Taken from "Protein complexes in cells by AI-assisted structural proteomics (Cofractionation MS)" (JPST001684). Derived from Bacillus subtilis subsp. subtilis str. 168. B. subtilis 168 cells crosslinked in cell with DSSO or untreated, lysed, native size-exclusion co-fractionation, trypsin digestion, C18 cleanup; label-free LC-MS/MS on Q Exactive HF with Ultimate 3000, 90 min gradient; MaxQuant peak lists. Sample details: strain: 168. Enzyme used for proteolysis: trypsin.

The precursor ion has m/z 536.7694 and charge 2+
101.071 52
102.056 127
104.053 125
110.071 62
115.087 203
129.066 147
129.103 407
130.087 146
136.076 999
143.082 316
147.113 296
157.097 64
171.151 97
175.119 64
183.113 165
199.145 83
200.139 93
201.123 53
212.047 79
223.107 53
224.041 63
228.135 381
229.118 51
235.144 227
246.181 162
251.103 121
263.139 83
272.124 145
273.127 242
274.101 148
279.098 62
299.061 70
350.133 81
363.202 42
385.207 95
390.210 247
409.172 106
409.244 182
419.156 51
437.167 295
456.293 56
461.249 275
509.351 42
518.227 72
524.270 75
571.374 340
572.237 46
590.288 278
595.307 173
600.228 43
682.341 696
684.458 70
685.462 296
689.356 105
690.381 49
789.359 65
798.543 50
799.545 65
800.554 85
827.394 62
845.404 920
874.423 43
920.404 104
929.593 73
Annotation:
147.11: y1
246.18: y2
409.24: y3
524.27: y4
595.31: y5
682.34: y6
845.40: y7
129.07: b2
228.14: b3
129.10: y1-H2O
130.09: y1-NH3
827.39: y7-H2O
101.07: a2
200.14: a3
157.10: int GV
223.11: int YS-CO
235.14: int VY-CO
251.10: int YS
263.14: int VY
274.10: int SAD
279.10: int DY
350.13: int ADY
437.17: int YSAD
136.08: immonium Y
Match: AGVYSADYVK, probability 0.99
Modified residues: none
Bonds covered: 8 of 9
From protein: Threonylcarbamoyl-AMP synthase (ywlC, P39153)
Taxon: Bacillus subtilis
Residues the ladder does not order: A1-G2